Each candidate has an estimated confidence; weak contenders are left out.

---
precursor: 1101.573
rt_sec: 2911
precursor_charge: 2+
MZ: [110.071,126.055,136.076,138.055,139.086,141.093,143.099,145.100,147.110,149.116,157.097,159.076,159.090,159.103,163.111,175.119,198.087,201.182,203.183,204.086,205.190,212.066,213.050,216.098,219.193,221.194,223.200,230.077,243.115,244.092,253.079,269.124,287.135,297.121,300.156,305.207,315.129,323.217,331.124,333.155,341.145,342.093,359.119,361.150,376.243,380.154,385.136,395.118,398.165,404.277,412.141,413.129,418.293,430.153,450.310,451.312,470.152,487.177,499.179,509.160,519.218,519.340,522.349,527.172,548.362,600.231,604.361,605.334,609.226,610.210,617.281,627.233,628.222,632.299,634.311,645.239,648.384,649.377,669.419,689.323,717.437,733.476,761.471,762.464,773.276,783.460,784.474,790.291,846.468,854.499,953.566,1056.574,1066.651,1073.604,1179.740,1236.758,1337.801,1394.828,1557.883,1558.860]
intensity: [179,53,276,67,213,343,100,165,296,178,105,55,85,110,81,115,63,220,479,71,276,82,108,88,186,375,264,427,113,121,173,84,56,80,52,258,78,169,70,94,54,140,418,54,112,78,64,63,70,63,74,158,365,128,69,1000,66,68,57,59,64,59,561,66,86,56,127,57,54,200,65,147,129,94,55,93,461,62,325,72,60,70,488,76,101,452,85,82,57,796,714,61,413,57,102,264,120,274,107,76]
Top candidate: DNEAGGTYGTGLIVANFAK(itraq8)
Conf.: 99%
Formula: C90[13C]7H152N25[15N]O32 | Explained intensity: 49% | Bonds covered: 16 of 18 | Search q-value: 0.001 | Protein match: Chitin-binding type-4 domain-containing protein (C7M84_002279, A0A3R7QUR6) | Location: 32-50 | Species: Penaeus vannamei | Precursor neutral mass: 2201.131 Da
Fragment matches:
451.312	y1
522.349	y2
669.419	y3
783.460	y4
854.499	y5
953.566	y6
1066.651	y7
1179.740	y8
1236.758	y9
1337.801	y10
1394.828	y11
1557.883	y12
230.077	b2
359.119	b3
430.153	b4
487.177	b5
645.239	b7
212.066	b2-H2O
213.050	b2-NH3
342.093	b3-NH3
412.141	b4-H2O
413.129	b4-NH3
470.152	b5-NH3
527.172	b6-NH3
627.233	b7-H2O
628.222	b7-NH3
790.291	b8-H2O
331.124	a3
159.076	int. GT
198.087	int. GGT-H2O
216.098	int. GGT
244.092	int. NE
287.135	int. AGGT
315.129	int. NEA
333.155	int. ANF
136.076	imm(Y)

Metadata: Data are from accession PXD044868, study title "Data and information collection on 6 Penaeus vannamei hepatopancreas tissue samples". Species of origin: Penaeus vannamei. Recorded for this sample: material: hepatopancreas; treatment: white spot syndrome virus infection; time: 12 h post infection. Protease used: trypsin. Recorded on Q Exactive HF.